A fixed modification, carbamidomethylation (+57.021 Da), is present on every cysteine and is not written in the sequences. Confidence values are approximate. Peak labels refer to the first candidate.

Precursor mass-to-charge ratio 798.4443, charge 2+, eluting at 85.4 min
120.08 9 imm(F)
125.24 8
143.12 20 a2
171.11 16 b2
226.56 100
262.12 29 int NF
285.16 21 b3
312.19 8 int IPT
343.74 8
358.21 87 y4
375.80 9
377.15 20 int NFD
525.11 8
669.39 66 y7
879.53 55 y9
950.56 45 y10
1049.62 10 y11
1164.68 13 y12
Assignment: GINFDVAPIPTLPGGK
P(correct): 99%
Chemical formula: C74H118N18O21
Monoisotopic mass: 1594.8719 Da
Error: +1.3 ppm
Bond coverage: 8 of 15
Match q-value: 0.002
Source protein: Carbohydrate ABC transporter substrate-binding protein, CUT1 family (SAMN02745226_01831, A0A1M7TCI3)
Protein positions: 259-274
Taxon: Fervidobacterium gondwanense
Cleavage: one end was not made by the enzyme
Order not fixed by the main ion series: G1-I2, P8-I9, P10-L12, P13-K16

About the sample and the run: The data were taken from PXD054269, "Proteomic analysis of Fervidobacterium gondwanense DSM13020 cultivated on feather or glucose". Biological source: Fervidobacterium gondwanense DSM 13020. The study asks which enzymes thermophilic Fervidobacterium strains use to degrade feather keratin, comparing cells grown on chicken feather or glucose as sole carbon source. This dataset covers the non-keratinolytic strain F. gondwanense DSM 13020, used as a negative control, with both cellular proteome and exoproteome analysed by label-free shotgun proteomics. Proteins extracted by bead-beating, short SDS-PAGE migration, single band excised, cysteine alkylation, trypsin digestion; peptides analysed on Orbitrap Exploris 480 in data-dependent mode; spectral counting quantification. Sample details: strain: DSM 13020; genome: CP126501. Proteolysis: trypsin. Instrument = Orbitrap Exploris 480.